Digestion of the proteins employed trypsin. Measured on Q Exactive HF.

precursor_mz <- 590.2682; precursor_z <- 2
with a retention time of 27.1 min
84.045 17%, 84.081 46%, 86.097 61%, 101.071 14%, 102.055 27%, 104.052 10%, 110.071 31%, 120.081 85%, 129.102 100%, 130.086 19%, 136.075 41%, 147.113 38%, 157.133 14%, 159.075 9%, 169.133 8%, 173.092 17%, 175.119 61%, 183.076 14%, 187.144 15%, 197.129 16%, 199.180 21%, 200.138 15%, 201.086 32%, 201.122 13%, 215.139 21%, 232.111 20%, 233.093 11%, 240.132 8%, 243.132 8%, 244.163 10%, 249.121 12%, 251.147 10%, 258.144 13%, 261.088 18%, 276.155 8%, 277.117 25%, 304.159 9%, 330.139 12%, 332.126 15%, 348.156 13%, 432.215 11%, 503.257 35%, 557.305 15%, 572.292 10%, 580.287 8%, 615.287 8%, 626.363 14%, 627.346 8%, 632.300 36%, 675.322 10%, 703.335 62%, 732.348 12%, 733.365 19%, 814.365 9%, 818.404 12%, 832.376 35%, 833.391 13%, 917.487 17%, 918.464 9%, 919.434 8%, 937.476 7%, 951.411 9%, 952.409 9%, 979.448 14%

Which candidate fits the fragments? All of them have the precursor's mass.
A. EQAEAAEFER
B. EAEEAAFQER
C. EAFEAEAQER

C, that is, EAFEAEAQER. The matched b and y ions number 2 for A, 5 for B and 10 for C.

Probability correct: 99%
Peak assignments: 84.045 [imm(E-H2O)], 101.071 [imm(Q)], 102.055 [a1], 120.081 [imm(F)], 173.092 [a2], 175.119 [y1], 183.076 [b2-H2O], 201.086 [b2], 304.159 [y2], 348.156 [b3], 432.215 [y3], 503.257 [y4], 632.300 [y5], 703.335 [y6], 814.365 [y7-H2O], 832.376 [y7], 979.448 [y8]